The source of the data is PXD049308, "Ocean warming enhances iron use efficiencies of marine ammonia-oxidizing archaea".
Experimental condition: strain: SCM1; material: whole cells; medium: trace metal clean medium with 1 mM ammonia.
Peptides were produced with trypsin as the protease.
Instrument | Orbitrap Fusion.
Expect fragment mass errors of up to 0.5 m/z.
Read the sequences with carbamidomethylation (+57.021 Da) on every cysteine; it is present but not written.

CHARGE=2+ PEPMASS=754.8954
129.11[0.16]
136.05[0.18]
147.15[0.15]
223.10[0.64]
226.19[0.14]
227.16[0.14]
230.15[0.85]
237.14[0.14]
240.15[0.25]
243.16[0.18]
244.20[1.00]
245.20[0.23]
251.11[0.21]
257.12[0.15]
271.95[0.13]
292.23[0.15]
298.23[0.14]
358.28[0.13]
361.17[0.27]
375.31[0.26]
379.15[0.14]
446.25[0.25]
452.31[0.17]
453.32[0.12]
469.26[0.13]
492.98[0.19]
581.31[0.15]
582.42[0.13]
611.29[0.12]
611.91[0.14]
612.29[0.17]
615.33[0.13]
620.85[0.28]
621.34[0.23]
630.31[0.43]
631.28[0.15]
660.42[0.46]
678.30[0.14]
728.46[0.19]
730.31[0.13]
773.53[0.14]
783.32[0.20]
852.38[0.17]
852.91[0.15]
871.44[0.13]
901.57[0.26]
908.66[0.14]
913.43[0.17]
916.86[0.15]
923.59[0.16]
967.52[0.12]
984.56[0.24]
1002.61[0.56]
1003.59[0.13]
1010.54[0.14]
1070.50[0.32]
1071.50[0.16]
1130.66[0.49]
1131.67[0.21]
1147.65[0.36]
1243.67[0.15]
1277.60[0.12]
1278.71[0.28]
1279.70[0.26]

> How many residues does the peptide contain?
Its length is 13 residues.

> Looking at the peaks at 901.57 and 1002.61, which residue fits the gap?
The two peaks differ by 101.04; this matches threonine (T), residue mass 101.05.

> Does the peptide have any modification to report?
Modifications to report: none.

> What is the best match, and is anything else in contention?
SYQQTQITIAMPK
Match probability: 99%

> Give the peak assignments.
129.11  y1-H2O
136.05  imm. Y
147.15  y1
223.10  a2
226.19  y2-H2O
227.16  y2-NH3
244.20  y2
251.11  b2
361.17  b3-H2O
375.31  y3
379.15  b3
446.25  y4
630.31  y11(2+)
660.42  y6
773.53  y7
901.57  y8
984.56  y9-H2O
1002.61  y9
1003.59  y9 M+1
1130.66  y10
1131.67  y10 M+1

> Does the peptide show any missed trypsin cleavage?
It has none.

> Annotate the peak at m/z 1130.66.
The peak at m/z 1130.66 belongs to y10, i.e. the last 10 residues (QTQITIAMPK), charge 1+.